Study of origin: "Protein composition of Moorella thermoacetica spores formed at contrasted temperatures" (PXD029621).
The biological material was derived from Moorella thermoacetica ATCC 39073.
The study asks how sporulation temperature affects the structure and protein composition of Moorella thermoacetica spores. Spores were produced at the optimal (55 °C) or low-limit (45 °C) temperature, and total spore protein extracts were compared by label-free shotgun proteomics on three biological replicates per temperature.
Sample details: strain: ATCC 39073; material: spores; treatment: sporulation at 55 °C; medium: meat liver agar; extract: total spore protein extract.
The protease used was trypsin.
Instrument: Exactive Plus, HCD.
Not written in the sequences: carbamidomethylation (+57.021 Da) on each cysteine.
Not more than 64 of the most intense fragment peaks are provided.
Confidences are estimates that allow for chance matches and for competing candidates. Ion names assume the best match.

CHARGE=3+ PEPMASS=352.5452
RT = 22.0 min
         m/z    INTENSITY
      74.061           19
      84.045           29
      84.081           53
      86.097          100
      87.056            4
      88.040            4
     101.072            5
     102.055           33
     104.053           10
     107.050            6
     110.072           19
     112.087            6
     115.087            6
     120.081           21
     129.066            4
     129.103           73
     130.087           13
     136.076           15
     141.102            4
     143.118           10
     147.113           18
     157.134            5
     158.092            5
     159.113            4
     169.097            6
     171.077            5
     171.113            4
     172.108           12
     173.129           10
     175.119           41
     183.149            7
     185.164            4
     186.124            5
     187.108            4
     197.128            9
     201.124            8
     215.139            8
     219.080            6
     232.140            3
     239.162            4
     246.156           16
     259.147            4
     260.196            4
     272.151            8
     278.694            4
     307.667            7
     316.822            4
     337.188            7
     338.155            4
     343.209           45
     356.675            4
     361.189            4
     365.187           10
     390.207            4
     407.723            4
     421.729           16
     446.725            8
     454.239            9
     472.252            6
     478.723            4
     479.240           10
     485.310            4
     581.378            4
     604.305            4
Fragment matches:
* 175.12 = y1 +R
* 246.16 = y2 +A
* 343.21 = y3 +P
* 172.11 = y3^2+
* 472.25 = y4 +E
* 186.12 = b2 +GK
* 485.31 = b5 +VLS
* 158.09 = y1-NH3
* 454.24 = y4-H2O
* 169.10 = b2-NH3
* 84.05 = Imm-E-H2O
* 84.08 = Imm-K-NH3
* 86.10 = Imm-L/I
* 102.06 = Imm-E
* 112.09 = Imm-R-NH3
Sequences that fit:
#1 GKVLSVEPAR (high)
Elemental formula: C46H82N14O14
Calculated mass: 1054.6135 Da
Precursor error: +0.3 ppm
Explained intensity: 47%
Backbone bonds with an ion: 6 of 9
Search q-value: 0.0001